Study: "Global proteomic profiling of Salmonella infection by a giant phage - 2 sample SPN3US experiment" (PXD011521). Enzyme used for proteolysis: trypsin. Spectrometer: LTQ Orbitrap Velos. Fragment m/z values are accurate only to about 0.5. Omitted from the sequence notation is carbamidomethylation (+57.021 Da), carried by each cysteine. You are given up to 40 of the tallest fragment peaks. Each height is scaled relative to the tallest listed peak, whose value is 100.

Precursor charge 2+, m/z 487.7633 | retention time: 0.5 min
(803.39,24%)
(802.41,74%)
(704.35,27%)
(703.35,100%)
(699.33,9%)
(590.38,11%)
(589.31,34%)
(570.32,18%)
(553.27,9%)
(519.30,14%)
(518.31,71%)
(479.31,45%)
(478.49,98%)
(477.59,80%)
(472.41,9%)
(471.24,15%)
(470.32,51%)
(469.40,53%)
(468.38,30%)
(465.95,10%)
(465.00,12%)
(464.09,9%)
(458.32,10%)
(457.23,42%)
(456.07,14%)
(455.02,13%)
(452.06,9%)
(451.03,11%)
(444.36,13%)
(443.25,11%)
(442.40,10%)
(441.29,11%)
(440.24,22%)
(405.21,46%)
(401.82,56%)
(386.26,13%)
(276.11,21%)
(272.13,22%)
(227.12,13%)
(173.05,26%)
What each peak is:
276.11,y2 +TR
405.21,y3 +E
518.31,y4 +I
589.31,y5 +A
703.35,y6 +N
802.41,y7 +V
401.82,y7(2+)
173.05,b2 +TA
272.13,b3 +V
386.26,b4 +N
457.23,b5 +A
570.32,b6 +I
699.33,b7 +E
440.24,b5-NH3
553.27,b6-NH3
478.49,precursor-H2O(2+)
458.32,b5 iso1
519.30,y4 iso1
590.38,y5 iso1
704.35,y6 iso1
803.39,y7 iso1
Match: TAVNAIETR, probability 99%
Theoretical neutral mass: 973.5193 Da
Matched intensity: 64%
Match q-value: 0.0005
Measured neutral mass: 973.512 Da
Order not shown by the fragments: T1-A2, T8-R9